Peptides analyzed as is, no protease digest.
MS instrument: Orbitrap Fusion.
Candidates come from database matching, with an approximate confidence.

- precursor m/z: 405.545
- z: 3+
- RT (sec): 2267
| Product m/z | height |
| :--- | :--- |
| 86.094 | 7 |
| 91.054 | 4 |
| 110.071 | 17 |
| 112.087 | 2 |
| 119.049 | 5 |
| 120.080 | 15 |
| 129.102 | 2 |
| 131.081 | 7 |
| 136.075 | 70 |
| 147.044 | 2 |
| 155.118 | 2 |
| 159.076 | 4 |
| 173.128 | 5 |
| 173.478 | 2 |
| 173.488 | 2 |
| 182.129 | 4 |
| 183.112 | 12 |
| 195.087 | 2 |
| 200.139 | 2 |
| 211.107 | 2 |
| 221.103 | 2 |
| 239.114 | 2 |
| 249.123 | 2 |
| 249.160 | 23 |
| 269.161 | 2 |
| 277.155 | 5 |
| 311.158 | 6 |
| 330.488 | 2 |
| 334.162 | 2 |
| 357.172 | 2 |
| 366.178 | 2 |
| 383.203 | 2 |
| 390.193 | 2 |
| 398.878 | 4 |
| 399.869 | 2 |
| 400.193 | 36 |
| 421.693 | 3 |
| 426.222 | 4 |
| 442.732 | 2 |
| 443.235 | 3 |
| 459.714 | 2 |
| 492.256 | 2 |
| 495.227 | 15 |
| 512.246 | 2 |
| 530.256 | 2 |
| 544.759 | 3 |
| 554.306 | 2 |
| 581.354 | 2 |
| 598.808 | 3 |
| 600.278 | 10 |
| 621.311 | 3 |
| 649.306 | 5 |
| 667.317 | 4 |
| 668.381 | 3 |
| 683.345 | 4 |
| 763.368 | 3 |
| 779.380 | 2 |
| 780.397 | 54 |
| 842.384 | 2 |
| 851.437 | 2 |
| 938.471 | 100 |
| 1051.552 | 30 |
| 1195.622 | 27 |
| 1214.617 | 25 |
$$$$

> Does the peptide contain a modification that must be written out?
No reportable modification.

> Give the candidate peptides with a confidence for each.
YLSAPEREHL, probability 99%

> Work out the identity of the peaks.
938.471 (y8); 136.075 (imm. Y); 780.397 (y6); 1051.552 (y9); 1214.617 (parent); 249.160 (a2); 110.071 (imm. H); 131.081 (int. SA-CO); 277.155 (b2); 649.306 (int. PEREH); 683.345 (y5); 426.222 (y7^2+); 159.076 (int. SA); 763.368 (y6-NH3); 383.203 (int. PER); 269.161 (y2); 554.306 (y4); 399.869 (parent-NH3^3+); 851.437 (y7); 512.246 (int. PERE); 112.087 (imm. R-NH3)

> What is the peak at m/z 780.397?
m/z 780.397 is labelled y6, which refers to the last 6 residues (PEREHL), charge 1+.

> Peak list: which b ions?
b2.